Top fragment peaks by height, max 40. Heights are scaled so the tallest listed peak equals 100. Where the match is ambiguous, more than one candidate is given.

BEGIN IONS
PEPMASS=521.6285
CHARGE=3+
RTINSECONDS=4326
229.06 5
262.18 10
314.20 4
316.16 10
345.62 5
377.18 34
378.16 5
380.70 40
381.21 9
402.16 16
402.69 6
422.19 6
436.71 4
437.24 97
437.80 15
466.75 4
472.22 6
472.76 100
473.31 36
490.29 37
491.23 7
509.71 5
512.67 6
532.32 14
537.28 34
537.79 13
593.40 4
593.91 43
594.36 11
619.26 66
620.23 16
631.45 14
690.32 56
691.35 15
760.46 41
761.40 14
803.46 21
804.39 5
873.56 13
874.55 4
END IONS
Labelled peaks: {"262.18": "y2+ +SR", "377.18": "y3+ +D", "490.29": "y4+ +I", "619.26": "y5+ +E", "690.32": "y6+ +A", "345.62": "y6++", "803.46": "y7+ +I", "402.16": "y7++", "466.75": "y8++ +E", "532.32": "b2+ +(+304.21)-VQ", "631.45": "b3+ +V", "760.46": "b4+ +E", "873.56": "b5+ +I", "437.24": "b5++", "472.76": "b6++ +A", "537.28": "b7++ +E", "593.91": "b8++ +I", "472.22": "y4-H2O+", "378.16": "y3+ iso1", "491.23": "y4+ iso1", "620.23": "y5+ iso1", "691.35": "y6+ iso1", "761.40": "b4+ iso1", "804.39": "y7+ iso1", "874.55": "b5+ iso1"}
Sequences that fit:
#1 (+304.21)-VQVEIAEIDSR (0.99)
Intensity explained: 79%
Protein's organism: Streptomyces formicae

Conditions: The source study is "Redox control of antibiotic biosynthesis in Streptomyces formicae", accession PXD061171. The sample was obtained from Streptomyces formicae. Recorded for this sample: material: whole-cell biomass; medium: SFM agar; time: 5 days growth. Protein cleavage by trypsin. Tandem mass spectra were obtained on Orbitrap Eclipse by means of CID fragmentation. Fragment masses are of low resolution, good to about 0.5 m/z.